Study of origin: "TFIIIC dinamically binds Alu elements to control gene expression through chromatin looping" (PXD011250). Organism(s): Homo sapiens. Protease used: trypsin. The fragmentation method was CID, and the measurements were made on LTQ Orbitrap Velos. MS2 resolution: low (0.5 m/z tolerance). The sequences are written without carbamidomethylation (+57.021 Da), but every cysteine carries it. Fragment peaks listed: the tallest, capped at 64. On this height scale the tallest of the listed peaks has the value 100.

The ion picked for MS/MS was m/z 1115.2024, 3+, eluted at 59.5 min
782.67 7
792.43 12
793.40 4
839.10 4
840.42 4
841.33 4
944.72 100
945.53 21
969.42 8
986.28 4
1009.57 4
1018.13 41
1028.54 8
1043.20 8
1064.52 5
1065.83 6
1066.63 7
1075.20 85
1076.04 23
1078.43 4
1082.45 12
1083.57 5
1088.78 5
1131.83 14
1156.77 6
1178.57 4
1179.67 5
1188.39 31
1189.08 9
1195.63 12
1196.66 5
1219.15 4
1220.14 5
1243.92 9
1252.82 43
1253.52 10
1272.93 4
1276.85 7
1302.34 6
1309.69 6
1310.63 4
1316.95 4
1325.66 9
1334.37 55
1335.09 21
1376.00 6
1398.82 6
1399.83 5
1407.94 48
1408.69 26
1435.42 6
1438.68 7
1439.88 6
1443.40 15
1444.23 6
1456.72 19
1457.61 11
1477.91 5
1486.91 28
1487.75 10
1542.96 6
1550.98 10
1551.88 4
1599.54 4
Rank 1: DQQSAFYEILNM[+15.9949]PNLNEEQRN[+0.9840]GFIQSLK
Posterior probability: 85%
Not ruled out: DQQSAFYEILNM[+15.9949]PNLN[+0.9840]EEQRNGFIQSLK (prob. 5%)
Formula: C145H223N39O50S
Calculated monoisotopic mass: 3342.5827 Da
Protein: Immunoglobulin G-binding protein A (spa, P38507)
Position in protein: 103-130
Neutral mass: 3342.585 Da
Order taken from the database: D1-Q2, P13-N14, L15-R20, G22-I24, Q25-K28
Peak identities under the best match: {"944.72": "y16++", "1075.20": "y18++", "1334.37": "y22++", "1407.94": "y23++", "1252.82": "y21++", "1018.13": "y17++", "1188.39": "y20++", "1486.91": "y25++", "1456.72": "b12", "1443.40": "y24++", "1131.83": "y19++", "792.43": "y7", "1195.63": "b10", "1082.45": "b9", "1457.61": "b12 13C", "1550.98": "y26++", "969.42": "b8", "1438.68": "b12-H2O", "1439.88": "b12-H2O 13C", "1435.42": "b24++", "1309.69": "b11", "1064.52": "b9-H2O", "1083.57": "b9 13C", "1196.66": "b10 13C", "839.10": "y14++", "1219.15": "b20++", "793.40": "y7 13C", "1178.57": "b10-NH3", "840.42": "b7", "1310.63": "b11 13C"}